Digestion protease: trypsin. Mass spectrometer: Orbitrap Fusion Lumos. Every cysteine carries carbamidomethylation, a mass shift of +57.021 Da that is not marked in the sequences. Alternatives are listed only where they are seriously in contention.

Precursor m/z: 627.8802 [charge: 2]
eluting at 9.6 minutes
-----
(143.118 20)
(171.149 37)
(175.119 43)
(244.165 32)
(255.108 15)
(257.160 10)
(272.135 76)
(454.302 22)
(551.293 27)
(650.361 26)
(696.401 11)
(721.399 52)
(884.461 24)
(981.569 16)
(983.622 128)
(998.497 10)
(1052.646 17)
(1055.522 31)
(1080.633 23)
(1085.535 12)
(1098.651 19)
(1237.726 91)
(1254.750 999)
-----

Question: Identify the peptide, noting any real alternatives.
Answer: RDPTLLVSVVR
Confidence: 0.99

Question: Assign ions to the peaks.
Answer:
y_1	175.119
b_2-NH3	255.108
y_2-NH3	257.160
b_2	272.135
b_6	696.401
b_9	981.569
y_9	983.622
a_10	1052.646
b_10	1080.633
y_10	1098.651
precursor	1254.750

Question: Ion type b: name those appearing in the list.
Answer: b2, b6, b9 and b10.

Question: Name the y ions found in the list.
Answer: y1, y9 and y10.

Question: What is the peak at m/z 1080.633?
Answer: m/z 1080.633 corresponds to b_10, i.e. the first 10 residues (RDPTLLVSVV), charge 1+.